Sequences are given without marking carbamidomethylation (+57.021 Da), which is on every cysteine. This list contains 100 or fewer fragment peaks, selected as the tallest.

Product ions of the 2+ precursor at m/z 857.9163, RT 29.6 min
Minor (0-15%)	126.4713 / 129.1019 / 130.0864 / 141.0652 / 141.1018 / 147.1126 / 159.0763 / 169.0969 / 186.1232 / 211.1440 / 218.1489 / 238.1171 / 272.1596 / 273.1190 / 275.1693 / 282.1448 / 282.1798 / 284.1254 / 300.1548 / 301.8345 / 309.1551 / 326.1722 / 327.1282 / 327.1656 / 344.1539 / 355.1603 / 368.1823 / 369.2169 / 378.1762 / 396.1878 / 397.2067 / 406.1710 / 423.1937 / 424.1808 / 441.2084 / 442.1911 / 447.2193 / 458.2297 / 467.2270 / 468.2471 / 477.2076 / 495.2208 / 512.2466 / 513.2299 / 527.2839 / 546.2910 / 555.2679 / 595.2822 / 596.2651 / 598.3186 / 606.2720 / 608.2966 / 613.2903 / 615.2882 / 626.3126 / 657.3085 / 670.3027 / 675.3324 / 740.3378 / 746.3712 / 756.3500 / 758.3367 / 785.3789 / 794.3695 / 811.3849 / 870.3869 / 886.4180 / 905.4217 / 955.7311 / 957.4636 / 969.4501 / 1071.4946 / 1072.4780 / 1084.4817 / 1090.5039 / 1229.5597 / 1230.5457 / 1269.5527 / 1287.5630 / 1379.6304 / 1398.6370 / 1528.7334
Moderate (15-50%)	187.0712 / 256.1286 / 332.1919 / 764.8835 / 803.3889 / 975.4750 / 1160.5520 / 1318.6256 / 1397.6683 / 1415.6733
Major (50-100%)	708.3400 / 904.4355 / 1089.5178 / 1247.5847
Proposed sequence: GELPASANATGAEVDGGAK
Confidence in the match: firm, 99%
Error: +0.6 ppm
From protein: Glycerophosphocholine acyltransferase 1 (SMACR_04014, A0A8S8ZKQ5)
Location: 532-550
Taxon: Sordaria macrospora
Precursor neutral mass: 1713.818 Da
Residues the ladder does not order: G1-E2
Peak assignments: y1 +K 147.1126 | y2 +A 218.1489 | y3 +G 275.1693 | y4 +G 332.1919 | y5 +D 447.2193 | y6 +V 546.2910 | y7 +E 675.3324 | y8 +A 746.3712 | y9 +G 803.3889 | y10 +T 904.4355 | y11 +A 975.4750 | y12 +N 1089.5178 | y13 +A 1160.5520 | y14 +S 1247.5847 | y15 +A 1318.6256 | y16 +P 1415.6733 | y16²⁺ 708.3400 | y17²⁺ +L 764.8835 | b2 +GE 187.0712 | b3 +L 300.1548 | b4 +P 397.2067 | b5 +A 468.2471 | b7 +SA 626.3126 | b9 +NA 811.3849 | b11 +TG 969.4501 | y1-H2O 129.1019 | y1-NH3 130.0864 | y9-H2O 785.3789 | y10-H2O 886.4180 | y11-H2O 957.4636 | y12-H2O 1071.4946 | y12-NH3 1072.4780 | y14-H2O 1229.5597 | y14-NH3 1230.5457 | y14-H2O²⁺ 615.2882 | y16-H2O 1397.6683 | y16-NH3 1398.6370 | b3-H2O 282.1448 | b7-H2O 608.2966 | b9-NH3 794.3695 | a2 159.0763 | a3 272.1596 | a7 598.3186 | internal-PA-CO 141.1018 | internal-PA 169.0969 | internal-LP 211.1440 | internal-PAS-H2O 238.1171 | internal-PAS 256.1286 | internal-SAN 273.1190 | internal-LPA 282.1798 | internal-PASA 327.1656 | internal-ASAN 344.1539 | internal-PASAN 441.2084 | internal-PASANA 512.2466

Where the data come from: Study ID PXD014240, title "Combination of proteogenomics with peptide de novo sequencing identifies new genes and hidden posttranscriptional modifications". Organism of origin: Sordaria macrospora. Sample details: strain: R19027 (wild type); genotype: wild type; genome: PRJNA391581; material: mycelium; time: 7 days; medium: BMM liquid medium; method: trypsin digestion, pH 8. Digestion was done with trypsin.